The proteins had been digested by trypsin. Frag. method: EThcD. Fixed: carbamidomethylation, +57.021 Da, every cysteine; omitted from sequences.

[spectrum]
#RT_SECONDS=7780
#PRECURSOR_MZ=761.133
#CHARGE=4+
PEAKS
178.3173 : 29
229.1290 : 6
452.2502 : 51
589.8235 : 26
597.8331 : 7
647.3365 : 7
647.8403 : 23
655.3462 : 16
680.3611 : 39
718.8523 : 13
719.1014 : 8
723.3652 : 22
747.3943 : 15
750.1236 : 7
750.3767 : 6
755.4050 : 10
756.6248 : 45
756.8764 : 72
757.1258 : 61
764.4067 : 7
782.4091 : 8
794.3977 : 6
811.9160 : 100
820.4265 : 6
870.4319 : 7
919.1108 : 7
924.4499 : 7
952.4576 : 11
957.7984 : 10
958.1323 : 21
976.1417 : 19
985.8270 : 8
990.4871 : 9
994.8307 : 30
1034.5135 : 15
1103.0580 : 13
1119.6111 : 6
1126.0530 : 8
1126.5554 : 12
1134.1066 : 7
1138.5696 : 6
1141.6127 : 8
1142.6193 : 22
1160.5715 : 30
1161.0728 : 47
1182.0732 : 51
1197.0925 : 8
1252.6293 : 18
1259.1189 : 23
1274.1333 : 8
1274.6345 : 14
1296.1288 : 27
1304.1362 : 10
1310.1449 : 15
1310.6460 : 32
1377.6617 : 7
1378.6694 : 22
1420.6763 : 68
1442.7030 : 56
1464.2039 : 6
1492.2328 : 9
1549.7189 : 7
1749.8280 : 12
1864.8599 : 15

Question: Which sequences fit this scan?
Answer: VATYDLQPEMSAPEVTDKIVDAIDHQR
Match confidence: 0.90

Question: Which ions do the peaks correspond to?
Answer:
452.2502 → c4
589.8235 → z10²⁺
597.8331 → y10²⁺
647.3365 → z11²⁺
655.3462 → y11²⁺
680.3611 → c6
723.3652 → z6
747.3943 → z13²⁺
755.4050 → y13²⁺
756.6248 → precursor-H2O⁴⁺
756.8764 → precursor-NH3⁴⁺
757.1258 → precursor-NH3⁴⁺ iso1
811.9160 → z14²⁺
870.4319 → b8-H2O
952.4576 → z25³⁺
957.7984 → y25³⁺
958.1323 → y25³⁺ iso1
976.1417 → z26³⁺
1034.5135 → c9
1103.0580 → c20²⁺
1126.0530 → y20²⁺
1126.5554 → y20²⁺ iso1
1160.5715 → c21²⁺
1161.0728 → c21²⁺ iso1
1182.0732 → z21²⁺
1252.6293 → c23²⁺
1296.1288 → z23²⁺
1304.1362 → y23²⁺
1310.1449 → c24²⁺
1310.6460 → c24²⁺ iso1
1377.6617 → z24²⁺
1378.6694 → c25²⁺
1420.6763 → c13
1442.7030 → c26²⁺
1549.7189 → c14
1749.8280 → c16
1864.8599 → c17

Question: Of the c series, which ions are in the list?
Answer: c4, c6, c9, c13, c14, c16, c17, c20, c21, c23, c24, c25 and c26.

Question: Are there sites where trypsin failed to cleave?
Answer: No cut occurred after K18, so the count is 1.

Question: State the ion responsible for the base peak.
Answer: What appears at m/z 811.9160 is z14²⁺, namely the last 14 residues (EVTDKIVDAIDHQR), charge 2+.